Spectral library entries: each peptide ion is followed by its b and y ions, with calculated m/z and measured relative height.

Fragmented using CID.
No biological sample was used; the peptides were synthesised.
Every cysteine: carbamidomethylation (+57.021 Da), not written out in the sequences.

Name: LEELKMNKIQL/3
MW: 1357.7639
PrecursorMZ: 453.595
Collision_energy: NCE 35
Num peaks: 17
132.102 20 y1
243.134 230 b2
251.173 10 y4^2+
260.160 20 y2
372.177 40 b3
373.245 40 y3
437.763 40 y7^2+
485.261 20 b4
494.305 140 y8^2+
501.340 10 y4
550.313 240 b9^2+
558.826 999 y9^2+
613.356 120 b5
614.342 320 b10^2+
615.382 60 y5
623.347 679 y10^2+
746.423 20 y6

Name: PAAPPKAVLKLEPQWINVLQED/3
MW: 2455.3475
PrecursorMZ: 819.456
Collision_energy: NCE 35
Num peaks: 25
263.087 20 y2
391.146 60 y3
487.313 30 b10^2+
504.230 70 y4
543.855 20 b11^2+
603.298 30 y5
608.377 130 b12^2+
656.903 20 b13^2+
717.341 110 y6
720.932 150 b14^2+
732.440 240 b8
830.425 20 y7
845.524 30 b9
870.514 410 b16^2+
927.535 180 b17^2+
977.070 799 b18^2+
1012.065 10 y17^2+
1016.505 50 y8
1033.612 939 b19^2+
1086.703 10 b11
1097.641 999 b20^2+
1109.118 40 y19^2+
1144.563 30 y9
1215.746 10 b12
1241.616 60 y10

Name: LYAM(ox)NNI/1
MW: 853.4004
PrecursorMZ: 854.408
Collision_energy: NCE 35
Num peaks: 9
277.155 40 b2
348.192 107 b3
360.188 146 y3
495.227 466 b4
507.223 426 y4
578.260 999 y5
609.270 346 b5
723.313 906 b6
741.324 173 y6

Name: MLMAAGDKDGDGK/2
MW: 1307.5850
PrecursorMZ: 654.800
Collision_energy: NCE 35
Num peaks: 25
204.134 180 y2
245.132 230 b2
310.156 10 y6^2+
376.172 410 b3
396.180 10 y8^2+
431.699 60 y9^2+
447.209 100 b4
467.212 130 b9^2+
491.210 120 y5
518.247 90 b5
532.737 969 y11^2+
575.268 40 b6
589.280 260 y12^2+
619.305 290 y6
690.295 120 b7
734.332 110 y7
791.353 799 y8
818.390 20 b8
862.390 709 y9
933.417 999 b9
990.438 10 b10
1064.468 400 y11
1105.465 789 b11
1162.487 40 b12
1177.552 20 y12

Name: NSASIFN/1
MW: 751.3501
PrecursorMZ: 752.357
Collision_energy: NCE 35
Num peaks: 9
273.119 89 b3
280.129 114 y2
360.151 89 b4
393.213 76 y3
473.235 443 b5
480.245 202 y4
551.282 126 y5
620.304 999 b6
638.314 51 y6

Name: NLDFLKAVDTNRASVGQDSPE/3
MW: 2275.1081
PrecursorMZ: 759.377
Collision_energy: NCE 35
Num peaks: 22
245.113 100 y2
332.145 20 y3
603.314 10 b5
632.252 80 y6
688.308 20 y13^2+
694.370 40 b12^2+
729.889 80 b13^2+
731.321 60 y7
737.842 20 y14^2+
773.405 50 b14^2+
818.353 20 y8
822.939 240 b15^2+
837.408 10 y16^2+
851.450 20 b16^2+
893.950 10 y17^2+
901.514 10 b8
915.479 110 b17^2+
967.484 20 y18^2+
972.992 120 b18^2+
1016.541 999 b9
1024.998 100 y19^2+
1081.540 30 y20^2+

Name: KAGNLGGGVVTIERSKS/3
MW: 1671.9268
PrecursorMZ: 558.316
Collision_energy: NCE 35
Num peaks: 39
239.143 30 y4^2+
242.648 30 b5^2+
271.158 20 b6^2+
299.669 10 b7^2+
303.664 20 y5^2+
321.177 20 y3
328.180 20 b8^2+
360.206 70 y6^2+
371.204 20 b4
377.714 30 b9^2+
410.730 260 y7^2+
427.248 30 b10^2+
460.264 190 y8^2+
477.278 190 y4
484.288 50 b5
509.798 40 y9^2+
534.314 50 b12^2+
538.309 80 y10^2+
541.309 90 b6
566.820 10 y11^2+
595.330 140 y12^2+
598.331 30 b7
598.835 20 b13^2+
606.321 330 y5
651.872 70 y13^2+
655.352 210 b8
676.886 80 b14^2+
708.894 70 y14^2+
719.405 300 y6
720.402 260 b15^2+
737.405 509 y15^2+
754.421 579 b9
772.923 999 y16^2+
784.449 380 b16^2+
820.452 559 y7
853.489 240 b10
919.521 130 y8
954.537 80 b11
1189.654 10 y12

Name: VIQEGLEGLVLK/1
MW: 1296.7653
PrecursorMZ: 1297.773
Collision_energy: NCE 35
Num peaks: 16
470.261 70 b4
472.349 50 y4
527.282 80 b5
529.371 450 y5
640.366 240 b6
658.413 230 y6
769.409 200 b7
771.497 100 y7
826.430 619 b8
828.519 569 y8
939.515 999 b9
957.562 220 y9
1038.583 699 b10
1085.620 160 y10
1151.667 200 b11
1198.704 50 y11